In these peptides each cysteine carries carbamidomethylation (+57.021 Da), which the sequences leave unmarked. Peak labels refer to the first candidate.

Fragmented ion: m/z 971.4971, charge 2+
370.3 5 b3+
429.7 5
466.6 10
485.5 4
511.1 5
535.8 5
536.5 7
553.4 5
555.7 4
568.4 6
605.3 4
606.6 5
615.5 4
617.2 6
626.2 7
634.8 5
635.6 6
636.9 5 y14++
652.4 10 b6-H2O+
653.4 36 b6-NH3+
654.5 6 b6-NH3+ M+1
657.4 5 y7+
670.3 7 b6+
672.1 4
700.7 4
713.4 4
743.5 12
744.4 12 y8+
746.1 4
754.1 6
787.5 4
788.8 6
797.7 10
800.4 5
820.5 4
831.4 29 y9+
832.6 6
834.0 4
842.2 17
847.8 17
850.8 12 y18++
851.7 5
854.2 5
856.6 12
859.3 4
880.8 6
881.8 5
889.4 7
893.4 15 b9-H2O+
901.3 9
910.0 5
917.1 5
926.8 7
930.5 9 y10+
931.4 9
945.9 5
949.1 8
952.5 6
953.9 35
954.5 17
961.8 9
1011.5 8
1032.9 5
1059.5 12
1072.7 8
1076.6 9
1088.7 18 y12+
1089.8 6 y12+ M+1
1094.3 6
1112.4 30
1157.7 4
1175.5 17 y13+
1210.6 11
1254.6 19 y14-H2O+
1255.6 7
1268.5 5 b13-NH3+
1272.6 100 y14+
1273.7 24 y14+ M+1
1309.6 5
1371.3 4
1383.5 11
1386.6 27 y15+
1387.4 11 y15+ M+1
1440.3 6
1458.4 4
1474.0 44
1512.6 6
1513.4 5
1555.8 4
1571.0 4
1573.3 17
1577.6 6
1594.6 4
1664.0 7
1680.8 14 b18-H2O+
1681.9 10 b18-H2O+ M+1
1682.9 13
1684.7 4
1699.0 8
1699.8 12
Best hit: IQQVSNPSGTVSSGGLGEPK - very high
Formula: C81H136N24O31 | Theoretical neutral mass: 1940.9803 Da | Precursor mass error: -0.4 ppm | Explained intensity: 39% | Cleavages seen: 10 of 19 | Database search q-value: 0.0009 | Protein: Glucoamylase (M408DRAFT_328496, A0A0C2WVD7) | Observed mass: 1940.980 Da | Residues whose order the peaks leave open: I1-Q2, V4-S5, G9-T10, G14-K20

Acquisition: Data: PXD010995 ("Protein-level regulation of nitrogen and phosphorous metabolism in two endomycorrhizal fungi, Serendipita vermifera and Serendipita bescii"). The biological source of the sample is Serendipita vermifera MAFF 305830. Conditions of this sample: method: 2D LC-MS/MS, LTQ Orbitrap. Protein cleavage by trypsin. MS2 resolution: low (0.5 m/z tolerance).